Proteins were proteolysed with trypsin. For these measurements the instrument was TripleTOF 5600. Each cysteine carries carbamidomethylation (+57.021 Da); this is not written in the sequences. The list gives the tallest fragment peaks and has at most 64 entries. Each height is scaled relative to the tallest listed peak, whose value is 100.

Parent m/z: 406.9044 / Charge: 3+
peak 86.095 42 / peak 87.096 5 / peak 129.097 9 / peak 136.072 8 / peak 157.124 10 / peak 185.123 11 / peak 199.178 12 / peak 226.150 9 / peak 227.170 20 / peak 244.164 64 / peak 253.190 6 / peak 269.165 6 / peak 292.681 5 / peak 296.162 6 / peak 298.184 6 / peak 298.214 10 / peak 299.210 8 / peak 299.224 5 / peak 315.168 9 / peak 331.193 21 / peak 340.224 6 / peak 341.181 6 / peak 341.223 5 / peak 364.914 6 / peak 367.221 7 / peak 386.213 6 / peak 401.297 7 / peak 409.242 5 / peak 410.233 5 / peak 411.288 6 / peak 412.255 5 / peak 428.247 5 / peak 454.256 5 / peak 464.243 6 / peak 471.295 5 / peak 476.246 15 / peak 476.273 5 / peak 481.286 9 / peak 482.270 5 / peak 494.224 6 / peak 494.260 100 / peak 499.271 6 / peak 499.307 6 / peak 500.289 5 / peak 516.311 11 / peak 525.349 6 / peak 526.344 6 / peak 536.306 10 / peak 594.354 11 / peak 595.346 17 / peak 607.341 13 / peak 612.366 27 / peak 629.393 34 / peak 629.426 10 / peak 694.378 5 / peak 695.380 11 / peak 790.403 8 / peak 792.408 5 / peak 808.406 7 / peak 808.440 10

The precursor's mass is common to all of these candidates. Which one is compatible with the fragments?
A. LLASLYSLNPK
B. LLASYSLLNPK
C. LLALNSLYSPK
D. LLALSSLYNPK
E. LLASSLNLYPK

LLALNSLYSPK, labeled C.

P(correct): 99%
Assignments:
494.26	y4
244.16	y2
86.10	immonium L/I
612.37	b6
331.19	y3
227.17	b2
595.35	b6-NH3
476.25	y4-H2O
607.34	y5
199.18	a2
594.35	b6-H2O
298.21	b3
136.07	immonium Y
790.40	y7-H2O
808.41	y7
411.29	b4
525.35	b5
412.26	internal LALN
694.38	y6
428.25	internal LNSL